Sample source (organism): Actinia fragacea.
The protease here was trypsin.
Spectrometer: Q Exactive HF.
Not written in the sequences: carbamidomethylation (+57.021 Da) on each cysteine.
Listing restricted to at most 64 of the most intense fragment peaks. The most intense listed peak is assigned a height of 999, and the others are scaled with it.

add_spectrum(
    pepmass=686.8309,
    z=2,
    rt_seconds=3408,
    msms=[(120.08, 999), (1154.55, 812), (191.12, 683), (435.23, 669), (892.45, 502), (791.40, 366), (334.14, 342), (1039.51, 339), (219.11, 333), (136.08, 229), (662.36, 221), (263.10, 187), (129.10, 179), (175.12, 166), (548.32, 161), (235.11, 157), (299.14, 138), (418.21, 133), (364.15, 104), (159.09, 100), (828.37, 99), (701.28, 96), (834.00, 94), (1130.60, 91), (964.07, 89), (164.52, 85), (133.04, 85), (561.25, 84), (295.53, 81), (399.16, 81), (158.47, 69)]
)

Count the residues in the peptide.
11 residues.

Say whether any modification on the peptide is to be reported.
None.

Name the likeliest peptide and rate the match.
AFDFTENIPYR
Reliability: 99%
Close rivals: nothing close

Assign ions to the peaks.
mz,ion
120.08,immonium F
136.08,immonium Y
175.12,y1
191.12,a2
219.11,b2
235.11,int FD-CO
263.10,int FD
334.14,b3
364.15,int DFT
418.21,y3-NH3
435.23,y3
548.32,y4
662.36,y5
791.40,y6
892.45,y7
1039.51,y8
1154.55,y9

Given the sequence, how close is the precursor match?
Calculated m/z: 686.8302; error: +1.0 ppm.

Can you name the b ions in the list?
b2 and b3.

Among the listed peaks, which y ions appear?
y1, y3, y4, y5, y6, y7, y8 and y9.